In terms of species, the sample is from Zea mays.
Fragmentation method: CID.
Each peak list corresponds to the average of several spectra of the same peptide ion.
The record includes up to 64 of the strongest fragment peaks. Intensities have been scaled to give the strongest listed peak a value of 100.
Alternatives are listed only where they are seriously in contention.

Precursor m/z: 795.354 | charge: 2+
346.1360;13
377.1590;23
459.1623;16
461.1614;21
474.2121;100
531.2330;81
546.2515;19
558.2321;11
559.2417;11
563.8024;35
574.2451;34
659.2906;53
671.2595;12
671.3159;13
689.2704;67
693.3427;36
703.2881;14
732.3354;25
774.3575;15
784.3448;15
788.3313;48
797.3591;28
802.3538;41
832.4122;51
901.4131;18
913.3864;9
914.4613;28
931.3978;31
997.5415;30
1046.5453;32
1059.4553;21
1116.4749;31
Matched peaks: y4 (377.1590), y5 +P (474.2121), y6 +G (531.2330), y7 +Q (659.2906), y8 +E (788.3313), y9 +L (901.4131), b3 +MVD (346.1360), b4 +D (461.1614), b5 +L (574.2451), b6 +D (689.2704), b7 +L (802.3538), b8 +E (931.3978), b9 +Q (1059.4553), b10 +G (1116.4749), b6-H2O (671.2595), b7-H2O (784.3448), b8-H2O (913.3864), a5 (546.2515), a7 (774.3575), internal DDLD (459.1623)
Sequence: MVDDLDLEQGPPSSS, 0.99
Mods: none | Chemical formula: C65H104N16O28S | Calculated mass: 1588.6927 Da | Bonds covered: 9 of 14